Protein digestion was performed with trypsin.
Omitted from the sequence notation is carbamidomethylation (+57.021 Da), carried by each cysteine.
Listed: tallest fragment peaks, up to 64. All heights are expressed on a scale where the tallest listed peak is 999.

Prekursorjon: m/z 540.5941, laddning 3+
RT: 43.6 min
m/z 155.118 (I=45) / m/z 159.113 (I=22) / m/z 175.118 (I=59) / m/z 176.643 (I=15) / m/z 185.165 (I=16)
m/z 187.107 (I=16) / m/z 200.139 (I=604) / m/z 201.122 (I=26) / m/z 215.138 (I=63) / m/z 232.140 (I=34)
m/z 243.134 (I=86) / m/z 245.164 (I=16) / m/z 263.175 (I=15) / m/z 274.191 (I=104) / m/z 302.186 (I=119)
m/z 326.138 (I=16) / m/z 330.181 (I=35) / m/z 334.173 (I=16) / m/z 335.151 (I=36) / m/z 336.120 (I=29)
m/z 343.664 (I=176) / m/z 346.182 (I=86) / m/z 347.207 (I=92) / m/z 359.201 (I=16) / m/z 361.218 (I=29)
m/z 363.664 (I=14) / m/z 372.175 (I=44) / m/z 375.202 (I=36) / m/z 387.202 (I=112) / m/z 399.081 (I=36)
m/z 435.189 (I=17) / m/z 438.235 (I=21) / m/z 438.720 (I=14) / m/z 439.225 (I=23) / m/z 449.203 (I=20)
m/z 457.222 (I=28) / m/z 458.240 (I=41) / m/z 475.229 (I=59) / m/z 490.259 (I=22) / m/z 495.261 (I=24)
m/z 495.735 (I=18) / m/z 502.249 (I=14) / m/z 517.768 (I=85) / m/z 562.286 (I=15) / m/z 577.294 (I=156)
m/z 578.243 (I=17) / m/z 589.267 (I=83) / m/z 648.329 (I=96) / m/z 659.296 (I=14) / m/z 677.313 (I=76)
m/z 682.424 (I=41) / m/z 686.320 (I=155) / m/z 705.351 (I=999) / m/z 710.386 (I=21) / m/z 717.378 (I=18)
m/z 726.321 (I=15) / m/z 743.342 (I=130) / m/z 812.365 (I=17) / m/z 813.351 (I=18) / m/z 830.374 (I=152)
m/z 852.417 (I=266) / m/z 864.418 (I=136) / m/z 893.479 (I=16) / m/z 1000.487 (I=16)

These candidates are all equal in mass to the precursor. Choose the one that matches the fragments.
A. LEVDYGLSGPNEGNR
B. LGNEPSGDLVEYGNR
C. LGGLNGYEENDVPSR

A
Counting the matched b and y ions gives 12 for A, 2 for B and 2 for C.

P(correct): 99%
Peaks accounted for:
175.118: y1
346.182: y3
475.229: y4
589.267: y5
686.320: y6
343.664: y6(2+)
743.342: y7
372.175: y7(2+)
830.374: y8
1000.487: y10
243.134: b2
677.313: b6
335.151: y6-17(2+)
726.321: y7-17
363.664: y7-17(2+)
812.365: y8-18
813.351: y8-17
659.296: b6-18
215.138: a2
334.173: YGL internal
336.120: DYG internal
435.189: VDYG internal
449.203: DYGL internal